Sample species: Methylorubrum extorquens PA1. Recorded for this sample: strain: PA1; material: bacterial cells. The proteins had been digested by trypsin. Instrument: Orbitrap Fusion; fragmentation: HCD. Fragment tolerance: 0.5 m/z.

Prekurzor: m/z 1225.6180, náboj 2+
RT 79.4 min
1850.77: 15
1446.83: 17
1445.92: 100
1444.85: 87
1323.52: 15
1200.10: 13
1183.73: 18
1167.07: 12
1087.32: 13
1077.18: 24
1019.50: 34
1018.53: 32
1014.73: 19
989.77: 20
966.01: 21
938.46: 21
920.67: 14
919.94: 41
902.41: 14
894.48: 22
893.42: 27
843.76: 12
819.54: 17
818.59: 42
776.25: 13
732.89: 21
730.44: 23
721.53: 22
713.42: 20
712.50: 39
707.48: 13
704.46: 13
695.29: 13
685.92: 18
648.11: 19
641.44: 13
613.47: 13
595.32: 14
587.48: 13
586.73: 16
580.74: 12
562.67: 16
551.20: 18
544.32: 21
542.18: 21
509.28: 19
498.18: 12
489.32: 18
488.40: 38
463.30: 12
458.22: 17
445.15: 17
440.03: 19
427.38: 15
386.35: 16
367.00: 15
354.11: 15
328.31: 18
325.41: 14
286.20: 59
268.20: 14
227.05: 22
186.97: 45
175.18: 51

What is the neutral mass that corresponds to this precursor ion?
2449.221 Da, found by subtracting 1.00728 from the m/z and multiplying the difference by 2.

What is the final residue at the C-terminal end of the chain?
That is arginine (R).

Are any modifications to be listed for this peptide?
Yes: carbamidomethylation on C6.

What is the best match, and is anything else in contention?
SVVVGC[Carbamidomethyl]GAYLPETVVTNTDLAER (near certain)

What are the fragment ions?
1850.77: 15 none
1446.83: 17 none
1445.92: 100 none
1444.85: 87 y13
1323.52: 15 none
1200.10: 13 none
1183.73: 18 none
1167.07: 12 none
1087.32: 13 none
1077.18: 24 none
1019.50: 34 none
1018.53: 32 y9
1014.73: 19 none
989.77: 20 none
966.01: 21 none
938.46: 21 none
920.67: 14 none
919.94: 41 none
902.41: 14 y8-17
894.48: 22 none
893.42: 27 b9
843.76: 12 none
819.54: 17 y7 13C
818.59: 42 y7
776.25: 13 none
732.89: 21 none
730.44: 23 b8
721.53: 22 none
713.42: 20 b8-18 13C
712.50: 39 b8-18
707.48: 13 none
704.46: 13 y6
695.29: 13 none
685.92: 18 none
648.11: 19 none
641.44: 13 b7-18
613.47: 13 none
595.32: 14 none
587.48: 13 none
586.73: 16 none
580.74: 12 none
562.67: 16 none
551.20: 18 none
544.32: 21 none
542.18: 21 none
509.28: 19 none
498.18: 12 none
489.32: 18 none
488.40: 38 y4
463.30: 12 none
458.22: 17 none
445.15: 17 none
440.03: 19 none
427.38: 15 none
386.35: 16 none
367.00: 15 none
354.11: 15 none
328.31: 18 none
325.41: 14 none
286.20: 59 b3
268.20: 14 b3-18
227.05: 22 none
186.97: 45 b2
175.18: 51 y1

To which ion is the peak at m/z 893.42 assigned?
Ion b9 is the peak at m/z 893.42: the first 9 residues (SVVVGCGAY), charge 1+.

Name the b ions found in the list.
b2, b3, b8 and b9.